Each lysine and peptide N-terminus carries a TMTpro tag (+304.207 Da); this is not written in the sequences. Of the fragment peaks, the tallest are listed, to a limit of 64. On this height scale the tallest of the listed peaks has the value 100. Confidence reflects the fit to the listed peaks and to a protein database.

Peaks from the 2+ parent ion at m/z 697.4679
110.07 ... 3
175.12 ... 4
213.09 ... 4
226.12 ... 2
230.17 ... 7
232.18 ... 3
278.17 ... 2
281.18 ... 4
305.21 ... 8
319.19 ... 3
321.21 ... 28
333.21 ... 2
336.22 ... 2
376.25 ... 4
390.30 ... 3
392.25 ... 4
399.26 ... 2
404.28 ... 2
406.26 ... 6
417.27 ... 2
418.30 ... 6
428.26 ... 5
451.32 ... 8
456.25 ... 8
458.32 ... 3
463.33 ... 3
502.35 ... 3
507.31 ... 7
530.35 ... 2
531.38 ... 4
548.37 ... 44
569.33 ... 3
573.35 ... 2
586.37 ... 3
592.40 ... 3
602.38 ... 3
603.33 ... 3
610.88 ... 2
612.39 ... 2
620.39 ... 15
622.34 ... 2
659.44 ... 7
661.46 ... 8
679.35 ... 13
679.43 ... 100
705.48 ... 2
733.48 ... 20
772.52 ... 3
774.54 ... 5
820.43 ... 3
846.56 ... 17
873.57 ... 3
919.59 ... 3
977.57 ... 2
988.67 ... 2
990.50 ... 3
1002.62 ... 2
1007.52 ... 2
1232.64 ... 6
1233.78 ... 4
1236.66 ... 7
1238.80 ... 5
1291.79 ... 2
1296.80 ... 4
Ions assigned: 305.21 tag ion, 406.26 b1, 451.32 y1, 507.31 b2, 548.37 y2, 592.40 a3, 602.38 b3-18, 620.39 b3, 661.46 y3, 705.48 a4, 733.48 b4, 774.54 y4, 846.56 b5, 988.67 y6
Sequence: TTIILPK (prob. 99%)
Modified residues: only the fixed ones
Formula: C53[13C]14H118N10[15N]4O16
Monoisotopic mass: 1392.9201 Da
Precursor mass error: +0.8 ppm
Intensity explained: 33%
Species: Mus musculus
Observed mass: 1392.921 Da
Order not shown by the fragments: none

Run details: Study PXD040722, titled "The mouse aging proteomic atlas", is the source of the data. The sample under study is from Mus musculus. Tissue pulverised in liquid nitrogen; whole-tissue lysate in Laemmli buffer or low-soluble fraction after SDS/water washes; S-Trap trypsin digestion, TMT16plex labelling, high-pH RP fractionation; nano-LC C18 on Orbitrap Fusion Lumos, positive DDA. Sample conditions: strain: C57BL/6J; genotype: wild type; mixed in run: ages 6, 15, 24 and 30 months. The sample was digested using trypsin. The mass spectrometer was Orbitrap Fusion Lumos.